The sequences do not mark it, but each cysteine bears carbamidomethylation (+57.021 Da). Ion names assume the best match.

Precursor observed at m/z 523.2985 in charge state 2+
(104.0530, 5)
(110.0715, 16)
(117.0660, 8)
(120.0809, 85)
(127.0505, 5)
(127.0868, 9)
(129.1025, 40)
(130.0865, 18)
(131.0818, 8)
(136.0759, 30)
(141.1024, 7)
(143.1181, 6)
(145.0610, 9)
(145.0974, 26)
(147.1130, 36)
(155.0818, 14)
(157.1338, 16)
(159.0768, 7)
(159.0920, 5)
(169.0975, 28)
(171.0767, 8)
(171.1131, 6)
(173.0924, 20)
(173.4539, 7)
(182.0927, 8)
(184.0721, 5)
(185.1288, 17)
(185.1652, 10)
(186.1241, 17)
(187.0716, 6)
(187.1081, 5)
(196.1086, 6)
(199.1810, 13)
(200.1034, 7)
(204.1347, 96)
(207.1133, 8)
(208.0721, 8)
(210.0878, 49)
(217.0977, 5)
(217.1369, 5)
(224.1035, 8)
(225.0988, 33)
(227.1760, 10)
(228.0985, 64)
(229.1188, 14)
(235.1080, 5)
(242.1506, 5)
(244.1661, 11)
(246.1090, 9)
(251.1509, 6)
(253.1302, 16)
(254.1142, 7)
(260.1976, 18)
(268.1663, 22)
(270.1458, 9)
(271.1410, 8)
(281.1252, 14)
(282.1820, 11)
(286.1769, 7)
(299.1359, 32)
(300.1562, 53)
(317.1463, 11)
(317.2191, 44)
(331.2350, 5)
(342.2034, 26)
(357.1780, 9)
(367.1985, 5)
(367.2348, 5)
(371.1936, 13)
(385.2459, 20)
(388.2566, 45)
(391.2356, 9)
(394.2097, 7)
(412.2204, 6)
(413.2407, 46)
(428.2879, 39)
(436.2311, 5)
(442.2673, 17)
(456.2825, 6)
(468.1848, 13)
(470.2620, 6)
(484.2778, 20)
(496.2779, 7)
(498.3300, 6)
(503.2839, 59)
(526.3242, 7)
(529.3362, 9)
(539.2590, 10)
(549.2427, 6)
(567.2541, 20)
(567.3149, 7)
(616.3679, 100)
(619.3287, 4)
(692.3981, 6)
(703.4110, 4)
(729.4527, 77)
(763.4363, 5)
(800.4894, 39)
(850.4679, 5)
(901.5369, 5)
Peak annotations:
147.1130,y1 +K
204.1347,y2 +G
317.2191,y3 +I
388.2566,y4 +A
503.2839,y5 +D
616.3679,y6 +L
729.4527,y7 +L
800.4894,y8 +A
901.5369,y9 +T
145.0610,b2 +GS
246.1090,b3 +T
317.1463,b4 +A
129.1025,y1-H2O
130.0865,y1-NH3
186.1241,y2-H2O
187.1081,y2-NH3
442.2673,y9-H2O 2+
127.0505,b2-H2O
228.0985,b3-H2O
299.1359,b4-H2O
412.2204,b5-H2O
117.0660,a2
242.1506,internal-AIG
268.1663,internal-TAL-H2O
286.1769,internal-TAL
300.1562,internal-LDA
342.2034,internal-LLD
357.1780,internal-DAIG
413.2407,internal-ALLD
Candidate sequences:
1. GSTALLDAIGK - secure
Modifications: none
Chemical formula: C45H80N12O16
Explained intensity: 51%
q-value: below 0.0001
Measured neutral mass: 1044.582 Da

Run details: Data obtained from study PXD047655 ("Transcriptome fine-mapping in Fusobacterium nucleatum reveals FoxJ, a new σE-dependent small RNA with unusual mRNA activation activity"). Origin (species): Fusobacterium nucleatum subsp. nucleatum ATCC 23726. Sample details: strain: ATCC 23726; material: cells; genome: NZ_CP028109.1. enzyme=trypsin. Fragment spectra were generated by HCD and measured on Orbitrap Fusion.